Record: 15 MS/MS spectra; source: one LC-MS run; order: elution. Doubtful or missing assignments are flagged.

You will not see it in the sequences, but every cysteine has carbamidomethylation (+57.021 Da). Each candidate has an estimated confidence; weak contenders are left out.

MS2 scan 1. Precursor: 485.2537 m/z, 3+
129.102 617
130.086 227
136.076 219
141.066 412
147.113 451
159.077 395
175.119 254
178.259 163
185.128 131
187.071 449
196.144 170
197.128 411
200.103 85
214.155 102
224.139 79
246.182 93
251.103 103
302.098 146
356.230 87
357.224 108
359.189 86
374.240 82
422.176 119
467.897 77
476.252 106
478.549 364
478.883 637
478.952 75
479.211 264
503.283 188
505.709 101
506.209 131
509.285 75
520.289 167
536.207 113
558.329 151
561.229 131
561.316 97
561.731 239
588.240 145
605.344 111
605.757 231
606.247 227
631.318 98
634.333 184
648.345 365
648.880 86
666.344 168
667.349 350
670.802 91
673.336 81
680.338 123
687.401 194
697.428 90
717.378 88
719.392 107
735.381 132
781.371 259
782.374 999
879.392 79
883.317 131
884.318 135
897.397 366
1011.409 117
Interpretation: RLSYNTASNK[Carbamyl]TR [85%]
PTMs: carbamylation on K10
Backbone bonds with an ion: 8 of 11
Protein match: Large ribosomal subunit protein eL34 (Rpl34, Q9D1R9)
Protein positions: 10-21
Observed mass: 1452.739 Da
Explained peaks: 175.119 (y1), 224.139 (y3^2), 561.316 (y4), 648.345 (y5), 357.224 (b3), 520.289 (b4), 634.333 (b5), 735.381 (b6), 631.318 (y5-NH3), 359.189 (b6-H2O^2), 136.076 (imm. Y)

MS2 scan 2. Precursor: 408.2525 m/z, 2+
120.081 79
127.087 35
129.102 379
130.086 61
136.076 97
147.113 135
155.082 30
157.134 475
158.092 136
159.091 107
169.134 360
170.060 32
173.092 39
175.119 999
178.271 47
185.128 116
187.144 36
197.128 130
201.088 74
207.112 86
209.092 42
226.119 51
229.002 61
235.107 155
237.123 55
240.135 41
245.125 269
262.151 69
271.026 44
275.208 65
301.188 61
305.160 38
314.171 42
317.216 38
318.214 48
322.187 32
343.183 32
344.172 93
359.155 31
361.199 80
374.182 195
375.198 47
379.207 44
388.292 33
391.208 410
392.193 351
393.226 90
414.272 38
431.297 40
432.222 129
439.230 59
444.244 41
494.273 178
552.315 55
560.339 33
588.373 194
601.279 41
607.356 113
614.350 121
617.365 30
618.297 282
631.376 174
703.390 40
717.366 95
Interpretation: AIAEIK[Carbamyl]K [75%]
Observed mass: 814.490 Da
Explained peaks: 147.113 (y1), 318.214 (y2), 431.297 (y3), 560.339 (y4), 631.376 (y5), 185.128 (b2), 129.102 (y1-H2O), 130.086 (y1-NH3), 301.188 (y2-NH3), 414.272 (y3-NH3), 614.350 (y5-NH3), 157.134 (a2)

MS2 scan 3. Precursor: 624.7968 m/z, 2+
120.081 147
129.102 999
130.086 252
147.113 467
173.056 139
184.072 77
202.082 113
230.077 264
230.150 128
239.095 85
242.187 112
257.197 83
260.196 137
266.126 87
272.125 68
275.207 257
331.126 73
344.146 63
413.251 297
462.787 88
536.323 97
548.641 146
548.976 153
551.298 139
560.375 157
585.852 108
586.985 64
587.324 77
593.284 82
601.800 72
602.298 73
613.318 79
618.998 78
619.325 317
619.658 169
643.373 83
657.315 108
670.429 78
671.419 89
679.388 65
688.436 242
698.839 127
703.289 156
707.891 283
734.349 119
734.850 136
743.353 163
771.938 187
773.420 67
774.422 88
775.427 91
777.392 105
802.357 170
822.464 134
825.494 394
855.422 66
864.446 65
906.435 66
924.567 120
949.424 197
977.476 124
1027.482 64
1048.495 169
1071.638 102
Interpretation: [Carbamyl]-EVAENCKDIK [40%]
Observed mass: 1247.579 Da
Explained peaks: 147.113 (y1), 260.196 (y2), 777.392 (y6), 906.435 (y7), 977.476 (y8), 173.056 (b1), 272.125 (b2), 129.102 (y1-H2O), 130.086 (y1-NH3), 242.187 (y2-H2O)

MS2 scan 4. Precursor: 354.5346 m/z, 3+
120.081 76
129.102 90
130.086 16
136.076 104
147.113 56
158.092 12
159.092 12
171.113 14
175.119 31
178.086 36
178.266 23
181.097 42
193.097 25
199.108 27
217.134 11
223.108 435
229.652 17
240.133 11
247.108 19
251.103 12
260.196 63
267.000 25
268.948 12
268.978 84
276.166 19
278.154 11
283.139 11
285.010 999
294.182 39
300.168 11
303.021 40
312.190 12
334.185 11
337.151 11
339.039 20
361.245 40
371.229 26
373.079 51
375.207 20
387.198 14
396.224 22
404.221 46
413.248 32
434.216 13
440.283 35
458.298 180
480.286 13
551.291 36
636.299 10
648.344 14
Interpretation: KNGIPFQTR picked at isotope +1 [90%]
PTMs: none
Backbone bonds with an ion: 6 of 8
Protein match: Glutathione S-transferase theta-2 (Gstt2, Q61133)
Protein positions: 23-31
Observed mass: 1060.582 Da (M+1 peak)
Explained peaks: 175.119 (y1), 276.166 (y2), 404.221 (y3), 551.291 (y4), 648.344 (y5), 300.168 (b3), 413.248 (b4), 158.092 (y1-NH3), 387.198 (y3-NH3), 283.139 (b3-NH3), 396.224 (b4-NH3), 120.081 (imm. F)

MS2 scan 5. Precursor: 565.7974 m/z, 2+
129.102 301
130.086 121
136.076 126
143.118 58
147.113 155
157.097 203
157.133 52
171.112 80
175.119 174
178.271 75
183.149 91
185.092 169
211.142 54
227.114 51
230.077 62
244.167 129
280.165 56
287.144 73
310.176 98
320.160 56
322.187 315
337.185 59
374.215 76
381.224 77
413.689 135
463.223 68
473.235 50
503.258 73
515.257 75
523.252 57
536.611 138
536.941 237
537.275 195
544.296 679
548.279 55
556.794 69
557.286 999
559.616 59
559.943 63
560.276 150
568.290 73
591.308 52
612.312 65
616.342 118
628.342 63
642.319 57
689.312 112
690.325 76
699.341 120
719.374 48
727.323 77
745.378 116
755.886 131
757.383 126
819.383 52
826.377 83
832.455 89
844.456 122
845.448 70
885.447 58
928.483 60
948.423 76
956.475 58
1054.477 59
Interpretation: [Carbamyl]-SRVEIEQAR [60%]
Observed mass: 1129.580 Da
Explained peaks: 175.119 (y1), 374.215 (y3), 503.258 (y4), 616.342 (y5), 745.378 (y6), 844.456 (y7), 287.144 (b2), 515.257 (b4), 628.342 (b5), 757.383 (b6), 885.447 (b7), 956.475 (b8), 928.483 (a8), 556.794 (parent-H2O^2), 557.286 (parent-NH3^2)

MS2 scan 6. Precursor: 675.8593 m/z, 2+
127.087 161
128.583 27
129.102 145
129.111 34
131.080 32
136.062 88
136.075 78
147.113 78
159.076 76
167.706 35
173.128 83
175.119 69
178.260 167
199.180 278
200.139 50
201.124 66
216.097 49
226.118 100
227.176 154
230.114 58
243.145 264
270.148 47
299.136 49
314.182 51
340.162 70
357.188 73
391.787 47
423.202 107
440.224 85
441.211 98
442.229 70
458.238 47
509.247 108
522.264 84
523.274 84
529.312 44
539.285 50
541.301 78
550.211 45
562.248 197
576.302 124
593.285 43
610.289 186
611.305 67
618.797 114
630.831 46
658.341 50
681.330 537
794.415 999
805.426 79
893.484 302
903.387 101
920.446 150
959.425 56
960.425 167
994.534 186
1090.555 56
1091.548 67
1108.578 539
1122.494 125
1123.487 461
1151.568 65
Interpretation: [Carbamyl]-AKNTVIATGGYGR [50%] or AK[Carbamyl]NTVIATGGYGR [40%]
These differ only in where the modification sits.
Protein match: Succinate dehydrogenase [ubiquinone] flavoprotein subunit, mitochondrial (Sdha, Q8K2B3)
Protein positions: 249-261
Observed mass: 1349.704 Da
Explained peaks for the leading candidate: 175.119 (y1), 509.247 (y5), 610.289 (y6), 681.330 (y7), 794.415 (y8), 893.484 (y9), 994.534 (y10), 1108.578 (y11), 243.145 (b2), 357.188 (b3), 458.238 (b4), 1090.555 (y11-H2O), 1091.548 (y11-NH3), 226.118 (b2-NH3), 340.162 (b3-NH3), 440.224 (b4-H2O), 441.211 (b4-NH3), 131.080 (TG-CO internal), 159.076 (TG internal), 173.128 (TV-CO internal), 201.124 (TV internal), 216.097 (NT internal), 230.114 (ATG internal), 136.075 (imm. Y)

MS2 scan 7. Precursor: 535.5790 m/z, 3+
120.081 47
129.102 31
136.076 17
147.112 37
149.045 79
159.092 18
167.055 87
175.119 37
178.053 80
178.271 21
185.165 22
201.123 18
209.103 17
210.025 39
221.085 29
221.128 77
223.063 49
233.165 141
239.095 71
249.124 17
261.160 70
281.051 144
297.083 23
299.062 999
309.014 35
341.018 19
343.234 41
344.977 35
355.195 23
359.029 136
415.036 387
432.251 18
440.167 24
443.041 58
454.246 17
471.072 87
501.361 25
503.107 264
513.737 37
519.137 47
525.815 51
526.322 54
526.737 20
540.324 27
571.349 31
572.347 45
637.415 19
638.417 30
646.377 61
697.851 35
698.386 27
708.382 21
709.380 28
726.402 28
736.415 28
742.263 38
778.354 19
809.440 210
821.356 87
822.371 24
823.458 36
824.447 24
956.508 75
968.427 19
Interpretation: [Carbamyl]-RAVGIWHCGSCMK [30%]
Observed mass: 1603.715 Da
Explained peaks: 147.112 (y1), 742.263 (y6), 440.167 (y7^2), 540.324 (b5), 726.402 (b6), 129.102 (y1-H2O), 709.380 (b6-NH3), 355.195 (b6-NH3^2), 159.092 (imm. W)

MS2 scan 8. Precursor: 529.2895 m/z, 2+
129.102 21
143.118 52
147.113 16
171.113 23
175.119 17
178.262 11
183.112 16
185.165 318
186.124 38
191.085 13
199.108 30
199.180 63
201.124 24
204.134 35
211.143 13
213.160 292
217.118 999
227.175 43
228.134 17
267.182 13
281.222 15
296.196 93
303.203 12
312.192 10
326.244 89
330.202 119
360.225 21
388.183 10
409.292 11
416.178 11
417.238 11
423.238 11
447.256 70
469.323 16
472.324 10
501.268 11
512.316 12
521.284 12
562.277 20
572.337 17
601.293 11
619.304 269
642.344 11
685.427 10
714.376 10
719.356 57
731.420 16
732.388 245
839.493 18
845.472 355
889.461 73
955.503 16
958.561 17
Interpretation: SMGPLGSPLAK [65%] or MSRSRHVGK [15%]
The fragments do not clearly separate these candidates.
Observed mass: 1056.564 Da
Explained peaks for the leading candidate: 147.113 (y1), 572.337 (y6), 685.427 (y7), 839.493 (y9), 129.102 (y1-H2O), 201.124 (y2-NH3), 191.085 (a2)

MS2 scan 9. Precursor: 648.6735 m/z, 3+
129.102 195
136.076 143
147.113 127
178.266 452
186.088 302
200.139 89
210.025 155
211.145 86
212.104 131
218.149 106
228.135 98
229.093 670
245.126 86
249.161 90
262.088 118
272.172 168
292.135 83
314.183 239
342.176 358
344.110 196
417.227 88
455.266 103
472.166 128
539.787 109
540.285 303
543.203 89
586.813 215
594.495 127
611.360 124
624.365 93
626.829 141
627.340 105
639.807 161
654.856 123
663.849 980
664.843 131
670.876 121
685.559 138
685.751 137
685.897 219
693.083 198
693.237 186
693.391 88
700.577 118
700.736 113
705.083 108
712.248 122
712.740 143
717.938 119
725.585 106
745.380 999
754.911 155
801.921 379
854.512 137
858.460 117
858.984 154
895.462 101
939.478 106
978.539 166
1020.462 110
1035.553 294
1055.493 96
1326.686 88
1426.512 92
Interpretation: [Carbamyl]-ANIIYPGHGPVIHNAEAK [85%]
PTMs: carbamylation on the N-terminus
Backbone bonds with an ion: 9 of 17
Protein match: Endoribonuclease LACTB2 (Lactb2, Q99KR3)
Protein positions: 192-209
Observed mass: 1942.999 Da
Explained peaks: 147.113 (y1), 218.149 (y2), 978.539 (y9), 1035.553 (y10), 586.813 (y11^2), 1326.686 (y13), 663.849 (y13^2), 745.380 (y14^2), 801.921 (y15^2), 858.460 (y16^2), 229.093 (b2), 342.176 (b3), 455.266 (b4), 129.102 (y1-H2O), 200.139 (y2-H2O), 314.183 (a3), 186.088 (NA internal), 228.135 (NI internal), 136.076 (imm. Y)

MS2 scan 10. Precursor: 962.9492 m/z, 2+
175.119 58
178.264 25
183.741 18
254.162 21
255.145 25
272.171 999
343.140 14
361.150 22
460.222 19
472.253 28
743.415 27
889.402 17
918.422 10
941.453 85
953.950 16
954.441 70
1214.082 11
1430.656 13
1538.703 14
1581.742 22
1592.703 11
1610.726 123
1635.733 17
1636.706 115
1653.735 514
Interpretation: [Carbamyl]-FSTVTGESGSADTVRDPR [35%]
Observed mass: 1923.884 Da
Explained peaks: 175.119 (y1), 272.171 (y2), 743.415 (y6), 1538.703 (b15), 1653.735 (b16), 254.162 (y2-H2O), 255.145 (y2-NH3), 1430.656 (y14-NH3), 361.150 (b3-H2O), 460.222 (b4-H2O), 1635.733 (b16-H2O), 1636.706 (b16-NH3), 953.950 (parent-H2O^2), 954.441 (parent-NH3^2), 472.253 (DTVR internal)

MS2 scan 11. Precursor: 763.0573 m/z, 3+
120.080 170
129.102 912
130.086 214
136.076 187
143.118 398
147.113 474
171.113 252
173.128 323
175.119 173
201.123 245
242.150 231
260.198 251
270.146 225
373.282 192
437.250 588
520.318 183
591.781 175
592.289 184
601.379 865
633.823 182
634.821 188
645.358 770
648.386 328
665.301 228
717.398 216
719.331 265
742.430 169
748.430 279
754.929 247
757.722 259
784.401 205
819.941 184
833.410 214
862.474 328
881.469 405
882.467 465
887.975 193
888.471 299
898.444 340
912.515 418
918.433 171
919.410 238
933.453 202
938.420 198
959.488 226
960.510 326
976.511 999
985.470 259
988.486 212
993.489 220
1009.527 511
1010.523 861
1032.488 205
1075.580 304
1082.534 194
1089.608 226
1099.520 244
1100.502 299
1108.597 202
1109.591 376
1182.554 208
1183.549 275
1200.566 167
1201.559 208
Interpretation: [Carbamyl]-AGVDQHEGTIKVQGQNLFFR [30%] or AGVDQHEGTIK[Carbamyl]VQGQNLFFR [5%]
These differ only in where the modification sits.
Observed mass: 2286.150 Da
Explained peaks for the leading candidate: 175.119 (y1), 881.469 (y7), 1009.527 (y8), 1108.597 (y9), 717.398 (y12-NH3^2), 120.080 (imm. F)

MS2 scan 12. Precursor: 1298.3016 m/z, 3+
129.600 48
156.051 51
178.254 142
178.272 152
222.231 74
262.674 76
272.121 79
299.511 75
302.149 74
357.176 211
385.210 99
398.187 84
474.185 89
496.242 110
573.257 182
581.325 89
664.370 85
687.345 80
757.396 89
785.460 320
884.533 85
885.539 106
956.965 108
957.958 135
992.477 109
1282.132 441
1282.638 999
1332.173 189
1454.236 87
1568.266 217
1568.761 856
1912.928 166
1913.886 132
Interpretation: IQDVGLMPMGGMVPGPVSAAAPASEAAEEEDVPKQKER picked at isotope +1 [60%]
Observed mass: 3891.883 Da (M+1 peak)
Explained peaks: 785.460 (y6), 884.533 (y7), 1912.928 (y17), 956.965 (y17^2), 992.477 (y18^2), 1282.132 (y25^2), 1454.236 (y29^2), 1568.266 (y31^2), 357.176 (b3), 757.396 (b7), 496.242 (b5-NH3), 385.210 (DVGL internal), 474.185 (PMGGM internal), 573.257 (PMGGMV internal), 885.539 (y7 iso1), 1282.638 (y25^2 iso1), 1568.761 (y31^2 iso1)

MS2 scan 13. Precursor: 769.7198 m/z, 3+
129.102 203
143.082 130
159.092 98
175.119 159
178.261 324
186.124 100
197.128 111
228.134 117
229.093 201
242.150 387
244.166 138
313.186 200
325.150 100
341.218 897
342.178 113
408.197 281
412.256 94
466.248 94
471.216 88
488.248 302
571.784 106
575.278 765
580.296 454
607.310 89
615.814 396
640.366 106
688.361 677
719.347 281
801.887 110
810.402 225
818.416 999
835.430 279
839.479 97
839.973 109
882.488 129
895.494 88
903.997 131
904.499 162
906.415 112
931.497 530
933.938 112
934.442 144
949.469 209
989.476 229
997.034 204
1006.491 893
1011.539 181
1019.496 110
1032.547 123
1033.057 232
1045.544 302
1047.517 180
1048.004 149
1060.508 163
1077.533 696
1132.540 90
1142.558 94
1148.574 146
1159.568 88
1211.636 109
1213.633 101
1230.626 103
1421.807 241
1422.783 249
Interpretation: [Carbamyl]-VAGHPDVVINNAAGNFISPSER [45%]
Observed mass: 2306.138 Da
Explained peaks: 175.119 (y1), 488.248 (y4), 575.278 (y5), 688.361 (y6), 835.430 (y7), 949.469 (y8), 1006.491 (y9), 1077.533 (y10), 1148.574 (y11), 1047.517 (y20^2), 143.082 (b1), 408.197 (b4), 719.347 (b7), 818.416 (b8), 931.497 (b9), 466.248 (b9^2), 1045.544 (b10), 580.296 (b11^2), 1230.626 (b12), 615.814 (b12^2), 810.402 (b16^2), 471.216 (y4-NH3), 989.476 (y9-NH3), 1060.508 (y10-NH3), 1142.558 (b11-NH3), 571.784 (b11-NH3^2), 607.310 (b12-NH3^2), 801.887 (b16-NH3^2), 186.124 (a2), 228.134 (IN internal), 229.093 (NN internal), 342.178 (INN internal)

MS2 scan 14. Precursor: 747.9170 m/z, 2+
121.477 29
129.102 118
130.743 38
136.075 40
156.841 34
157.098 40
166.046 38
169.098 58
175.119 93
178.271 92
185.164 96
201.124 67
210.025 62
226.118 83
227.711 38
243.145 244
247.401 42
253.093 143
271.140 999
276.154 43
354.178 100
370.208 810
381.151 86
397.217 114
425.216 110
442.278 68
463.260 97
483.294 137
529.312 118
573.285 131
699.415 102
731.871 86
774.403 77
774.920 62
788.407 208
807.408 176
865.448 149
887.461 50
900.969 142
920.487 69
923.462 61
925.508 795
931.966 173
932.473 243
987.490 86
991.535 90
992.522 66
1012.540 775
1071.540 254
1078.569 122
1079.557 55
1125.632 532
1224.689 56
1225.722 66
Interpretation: [Carbamyl]-GGLVISPEGLSPAVR [85%]
PTMs: carbamylation on the N-terminus
Backbone bonds with an ion: 8 of 14
Observed mass: 1493.819 Da
Explained peaks: 175.119 (y1), 442.278 (y4), 529.312 (y5), 699.415 (y7), 925.508 (y9), 463.260 (y9^2), 1012.540 (y10), 1125.632 (y11), 1224.689 (y12), 271.140 (b3), 370.208 (b4), 483.294 (b5), 243.145 (a3), 169.098 (PA internal), 201.124 (IS internal)

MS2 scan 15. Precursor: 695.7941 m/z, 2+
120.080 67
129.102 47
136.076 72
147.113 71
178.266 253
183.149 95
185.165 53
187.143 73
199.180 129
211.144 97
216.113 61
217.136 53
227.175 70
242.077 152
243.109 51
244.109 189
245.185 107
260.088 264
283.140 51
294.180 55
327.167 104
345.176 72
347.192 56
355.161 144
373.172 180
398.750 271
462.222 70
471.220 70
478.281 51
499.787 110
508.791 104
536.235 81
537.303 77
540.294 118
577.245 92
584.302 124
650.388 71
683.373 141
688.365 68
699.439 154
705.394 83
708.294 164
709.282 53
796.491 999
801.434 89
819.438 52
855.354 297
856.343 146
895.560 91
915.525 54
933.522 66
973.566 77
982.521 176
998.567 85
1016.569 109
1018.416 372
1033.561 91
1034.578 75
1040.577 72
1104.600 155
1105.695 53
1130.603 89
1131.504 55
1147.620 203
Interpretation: [Carbamyl]-DTLYFMDDAEK [85%]
PTMs: carbamylation on the N-terminus
Backbone bonds with an ion: 8 of 10
Protein match: Long-chain fatty acid transport protein 2 (Slc27a2, O35488)
Protein positions: 590-600
Observed mass: 1389.574 Da
Explained peaks: 147.113 (y1), 347.192 (y3), 462.222 (y4), 577.245 (y5), 708.294 (y6), 855.354 (y7), 1018.416 (y8), 1131.504 (y9), 260.088 (b2), 373.172 (b3), 536.235 (b4), 129.102 (y1-H2O), 242.077 (b2-H2O), 355.161 (b3-H2O), 345.176 (a3), 120.080 (imm. F), 136.076 (imm. Y)

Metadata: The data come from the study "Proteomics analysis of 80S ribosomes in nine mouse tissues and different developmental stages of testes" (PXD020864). Source organism: Mus musculus. Sample conditions: material: kidney; time: adult; extract: 80S ribosome (monosome) proteins. Digest: trypsin. Measured on Orbitrap Fusion Lumos (HCD).